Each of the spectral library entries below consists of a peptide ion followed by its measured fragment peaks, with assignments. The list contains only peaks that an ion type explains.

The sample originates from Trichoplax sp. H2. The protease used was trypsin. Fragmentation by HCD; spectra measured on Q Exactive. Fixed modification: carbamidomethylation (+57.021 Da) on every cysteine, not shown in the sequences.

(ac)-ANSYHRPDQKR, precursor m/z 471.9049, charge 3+
110.0717:472 immonium H; 114.0550:679 b1; 175.1188:1000 y1; 431.2681:743 y3;
468.7621:931 y7^2; 550.2935:589 y8^2; 593.8051:619 y9^2; 650.8305:791 y10^2
Assignment confidence: 99%

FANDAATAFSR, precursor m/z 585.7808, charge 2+
87.0554:57 immonium N; 120.0809:1000 immonium F; 175.1187:74 y1; 191.1172:448 a2;
219.1121:268 b2; 301.1125:99 AND internal; 581.3023:111 y5; 652.3366:335 y6;
723.3746:331 y7; 838.4036:64 y8; 952.4416:232 y9
Assignment confidence: 99%

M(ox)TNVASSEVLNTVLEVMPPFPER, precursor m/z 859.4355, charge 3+
198.0869:63 TN-18 internal; 201.1224:45 TV internal; 216.0979:46 TN internal; 228.1339:124 LN internal;
243.1333:186 LE internal; 249.0890:73 b2; 363.1288:34 b3; 371.6965:361 y6^2;
401.2119:131 y3; 462.2007:142 b4; 533.2352:69 b5; 620.2687:51 b6;
645.3341:57 y5; 742.3862:1000 y6; 873.4229:261 y7; 935.4079:62 b9;
972.5016:70 y8; 1101.5243:149 y9; 1214.6074:185 y10; 1245.5756:51 b12-18
Assignment confidence: 90%

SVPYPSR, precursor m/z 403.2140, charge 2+
60.0452:44 a1; 70.0658:861 immonium P; 72.0814:290 immonium V; 112.0870:35 immonium R-17;
136.0755:272 immonium Y; 159.1126:1000 a2; 175.1188:351 y1; 187.1074:168 b2;
233.1286:598 PY-28 internal; 261.1228:174 PY internal; 310.1627:222 y5^2; 342.1768:44 y3-17;
359.2030:853 y3; 522.2662:47 y4; 619.3187:144 y5
Assignment confidence: 90%

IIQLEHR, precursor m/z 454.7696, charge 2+
84.0450:102 immonium E-18; 86.0969:1000 immonium L/I; 101.0712:133 immonium Q; 102.0551:48 immonium E;
110.0715:28 immonium H; 175.1186:144 y1; 199.1801:448 a2; 227.1749:78 b2;
242.1492:26 IQ internal; 312.1785:93 y2; 332.6803:19 y5-18^2; 333.1734:91 y5-17^2;
341.6841:23 y5^2; 355.2320:47 b3; 398.2278:58 y6^2; 441.2190:65 y3;
554.3007:119 y4; 665.3427:21 y5-17; 682.3661:132 y5
Assignment confidence: 99%

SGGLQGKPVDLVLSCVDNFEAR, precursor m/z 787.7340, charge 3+
120.0808:1000 immonium F; 169.1332:59 PV-28 internal; 171.1116:42 GL internal; 173.1274:52 LS-28 internal;
175.1185:154 y1; 186.1237:45 GK internal; 197.1281:65 PV internal; 201.1234:127 LS internal;
242.1493:51 LQ internal; 246.1549:74 y2; 287.1717:42 a4; 312.1563:52 PVD internal;
315.1656:44 b4; 375.1995:42 y3; 470.2454:57 b10^2; 526.7889:70 b11^2;
636.3105:124 y5; 751.3367:227 y6; 850.3994:145 y7; 939.4877:61 b10;
1010.4429:70 y8; 1052.5682:69 b11; 1097.4677:213 y9; 1151.6379:50 b12;
1210.5435:142 y10
Assignment confidence: 99%